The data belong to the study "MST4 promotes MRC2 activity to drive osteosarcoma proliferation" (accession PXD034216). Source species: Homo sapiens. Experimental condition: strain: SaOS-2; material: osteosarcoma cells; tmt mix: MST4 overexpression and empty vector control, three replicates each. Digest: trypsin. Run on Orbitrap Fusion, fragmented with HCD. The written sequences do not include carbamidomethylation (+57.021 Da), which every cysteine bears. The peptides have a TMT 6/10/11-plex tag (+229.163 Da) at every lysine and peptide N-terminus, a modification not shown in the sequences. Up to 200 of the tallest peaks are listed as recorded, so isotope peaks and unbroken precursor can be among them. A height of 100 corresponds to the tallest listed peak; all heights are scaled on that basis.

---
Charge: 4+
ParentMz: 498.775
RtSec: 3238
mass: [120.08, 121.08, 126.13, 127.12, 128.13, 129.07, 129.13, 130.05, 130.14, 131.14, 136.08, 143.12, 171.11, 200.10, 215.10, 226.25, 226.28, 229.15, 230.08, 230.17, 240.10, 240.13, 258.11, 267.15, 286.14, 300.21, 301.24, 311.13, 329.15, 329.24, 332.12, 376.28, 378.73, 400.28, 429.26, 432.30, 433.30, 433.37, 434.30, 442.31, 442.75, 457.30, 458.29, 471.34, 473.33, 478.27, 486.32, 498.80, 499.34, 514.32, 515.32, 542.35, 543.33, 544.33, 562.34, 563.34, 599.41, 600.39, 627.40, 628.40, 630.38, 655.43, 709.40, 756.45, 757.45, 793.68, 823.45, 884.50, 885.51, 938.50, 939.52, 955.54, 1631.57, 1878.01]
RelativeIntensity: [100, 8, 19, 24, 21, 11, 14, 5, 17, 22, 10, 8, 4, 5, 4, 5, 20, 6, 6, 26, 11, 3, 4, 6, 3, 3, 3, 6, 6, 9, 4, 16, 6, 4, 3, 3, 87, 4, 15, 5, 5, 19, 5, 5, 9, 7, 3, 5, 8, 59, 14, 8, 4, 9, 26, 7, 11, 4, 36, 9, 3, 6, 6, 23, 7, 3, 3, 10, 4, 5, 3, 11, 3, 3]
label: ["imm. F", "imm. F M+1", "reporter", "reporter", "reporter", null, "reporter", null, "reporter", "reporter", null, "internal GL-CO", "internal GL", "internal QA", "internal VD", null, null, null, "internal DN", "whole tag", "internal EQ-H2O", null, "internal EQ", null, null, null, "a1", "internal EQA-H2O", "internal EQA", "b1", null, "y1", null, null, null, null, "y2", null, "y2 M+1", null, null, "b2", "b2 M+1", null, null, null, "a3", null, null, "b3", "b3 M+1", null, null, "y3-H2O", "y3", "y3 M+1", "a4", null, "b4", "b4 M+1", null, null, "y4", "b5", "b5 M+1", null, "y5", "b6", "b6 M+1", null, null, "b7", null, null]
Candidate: VQGLEQAVDNFEGK [firm, 99%]
Monoisotopic mass: 1991.0730 Da
Explained intensity: 79%
Precursor neutral mass: 1991.071 Da